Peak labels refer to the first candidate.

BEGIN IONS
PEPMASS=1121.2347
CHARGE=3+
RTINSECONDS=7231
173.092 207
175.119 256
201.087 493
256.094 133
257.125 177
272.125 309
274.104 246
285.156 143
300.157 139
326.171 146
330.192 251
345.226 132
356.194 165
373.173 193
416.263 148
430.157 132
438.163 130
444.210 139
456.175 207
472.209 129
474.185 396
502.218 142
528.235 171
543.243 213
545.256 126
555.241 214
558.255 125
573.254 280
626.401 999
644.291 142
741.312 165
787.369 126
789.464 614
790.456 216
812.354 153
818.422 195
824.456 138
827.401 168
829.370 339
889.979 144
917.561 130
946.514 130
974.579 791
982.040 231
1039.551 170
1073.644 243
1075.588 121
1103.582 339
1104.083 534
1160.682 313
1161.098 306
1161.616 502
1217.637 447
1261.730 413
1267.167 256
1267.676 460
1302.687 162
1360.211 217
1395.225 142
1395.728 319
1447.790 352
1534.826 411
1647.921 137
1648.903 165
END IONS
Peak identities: y6 626.401 | y9 974.579 | y7 789.464 | y22^2+ isotope 1104.083 | b2 201.087 | y25^2+ isotope 1267.676 | y24^2+ 1217.637 | y12 1261.730 | y15 1534.826 | b5 474.185 | y14 1447.790 | y22^2+ 1103.582 | b9 829.370 | y28^2+ isotope 1395.728 | y11 1160.682 | b3 272.125 | y23^2+ 1161.098 | b6 573.254 | y1 175.119 | y25^2+ 1267.167 | int(ASD) 274.104 | y10 1073.644 | y19^2+ 982.040 | b6-H2O 555.241 | b5-H2O 456.175 | a2 173.092 | int(ASDV) 373.173 | int(ANA) 257.125 | y20^2+ 1039.551 | b8-NH3 741.312 | int(VANA) 356.194 | y26^2+ 1302.687 | y4 416.263 | y17^2+ 889.979 | int(VAN) 285.156 | b7 644.291 | y28^2+ 1395.225 | int(DAL) 300.157 | y16^2+ 824.456 | y16 1647.921 | int(ASD-H2O) 256.094 | y3 345.226 | y18^2+ 946.514 | y8 917.561 | a6 545.256
Interpretation: AEASDVANAVLDGADALMLSGETSVGKYPLAAVR (99%)
Modified residues: none | Chemical formula: C144H237N39O51S | Theoretical neutral mass: 3360.6871 Da | Precursor error: -1.4 ppm | Bond coverage: 27 of 33 | Protein's organism: Mycobacterium tuberculosis | Precursor neutral mass: 3360.682 Da | Order not fixed by the main ion series: A1-E2, S4-D5, G13-A14, G21-E22, P29-L30, A32-V33

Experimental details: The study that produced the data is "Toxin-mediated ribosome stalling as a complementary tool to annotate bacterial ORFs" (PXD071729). The sample is from Mycobacterium tuberculosis H37Rv. Proteolytic enzyme: trypsin. Spectrometer: Orbitrap Eclipse.